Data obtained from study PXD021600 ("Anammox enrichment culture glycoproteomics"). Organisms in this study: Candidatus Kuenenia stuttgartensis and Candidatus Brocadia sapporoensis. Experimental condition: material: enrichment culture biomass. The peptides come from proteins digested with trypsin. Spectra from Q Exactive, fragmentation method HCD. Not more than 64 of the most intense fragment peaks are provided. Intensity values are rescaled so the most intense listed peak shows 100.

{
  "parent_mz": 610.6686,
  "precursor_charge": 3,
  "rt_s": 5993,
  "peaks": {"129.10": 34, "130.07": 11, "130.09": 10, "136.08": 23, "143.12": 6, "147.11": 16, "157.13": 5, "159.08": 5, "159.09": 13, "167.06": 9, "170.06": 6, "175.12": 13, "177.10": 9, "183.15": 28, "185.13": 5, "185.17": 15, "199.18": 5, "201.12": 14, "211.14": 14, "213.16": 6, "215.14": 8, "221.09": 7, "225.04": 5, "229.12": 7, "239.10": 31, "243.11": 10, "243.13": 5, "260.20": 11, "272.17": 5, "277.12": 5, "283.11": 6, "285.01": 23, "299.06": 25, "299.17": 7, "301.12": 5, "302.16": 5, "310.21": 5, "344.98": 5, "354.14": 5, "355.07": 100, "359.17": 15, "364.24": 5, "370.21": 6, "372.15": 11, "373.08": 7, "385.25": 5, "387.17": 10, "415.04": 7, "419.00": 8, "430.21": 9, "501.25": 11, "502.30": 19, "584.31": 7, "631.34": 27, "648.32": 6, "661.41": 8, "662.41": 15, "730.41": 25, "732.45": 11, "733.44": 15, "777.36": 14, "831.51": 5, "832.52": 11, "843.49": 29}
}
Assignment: MGIQAFEPILVEGNAIK, high, 99%
Mods: none | Elemental formula: C83H136N20O24S | Calculated mass: 1828.9757 Da | Intensity explained: 32% | Backbone bonds with an ion: 11 of 16 | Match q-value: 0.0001 | Stretches of unproven order: M1-I3, P8-I9, G13-A15
Explained peaks: 129.10 is y1-H2O, 130.09 is y1-NH3, 147.11 is y1, 243.11 is internal GNA, 260.20 is y2, 283.11 is internal EGN-H2O, 299.17 is internal GIQ, 301.12 is internal EGN, 302.16 is b3, 370.21 is internal GIQA, 372.15 is internal EGNA, 430.21 is b4, 501.25 is b5, 502.30 is y5, 631.34 is y6, 648.32 is b6, 730.41 is y7, 777.36 is b7, 843.49 is y8